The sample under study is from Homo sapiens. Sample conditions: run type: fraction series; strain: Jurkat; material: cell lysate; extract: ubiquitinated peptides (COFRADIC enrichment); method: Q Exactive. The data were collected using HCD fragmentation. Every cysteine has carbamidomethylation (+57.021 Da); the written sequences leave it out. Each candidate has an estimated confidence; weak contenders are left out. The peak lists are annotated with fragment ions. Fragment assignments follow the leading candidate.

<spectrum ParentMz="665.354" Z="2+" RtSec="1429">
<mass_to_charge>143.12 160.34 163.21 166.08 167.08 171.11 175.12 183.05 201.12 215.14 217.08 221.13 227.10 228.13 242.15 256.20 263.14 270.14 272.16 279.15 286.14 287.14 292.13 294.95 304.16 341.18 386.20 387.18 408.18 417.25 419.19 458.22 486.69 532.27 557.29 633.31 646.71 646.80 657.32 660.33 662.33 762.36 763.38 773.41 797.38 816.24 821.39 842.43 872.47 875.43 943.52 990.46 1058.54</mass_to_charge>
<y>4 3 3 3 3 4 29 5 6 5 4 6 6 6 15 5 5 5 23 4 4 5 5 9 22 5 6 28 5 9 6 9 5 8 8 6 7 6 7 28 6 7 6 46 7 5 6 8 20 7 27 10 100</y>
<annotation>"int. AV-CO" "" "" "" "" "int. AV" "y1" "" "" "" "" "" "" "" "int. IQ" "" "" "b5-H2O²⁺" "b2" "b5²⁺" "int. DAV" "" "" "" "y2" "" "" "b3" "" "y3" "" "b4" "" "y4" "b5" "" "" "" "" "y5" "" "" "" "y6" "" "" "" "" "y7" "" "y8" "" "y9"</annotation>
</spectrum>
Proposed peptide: (+42.01)-TKDAVIQDLER
Probability: 98%
Modifications: acetylation on the N-terminus | Formula: C56H96N16O21 | Calculated monoisotopic mass: 1328.6936 Da | Bonds covered: 9 of 10 | Protein: Palladin (PALLD, Q8WX93) | Species: Homo sapiens | Residues whose order the peaks leave open: T1-K2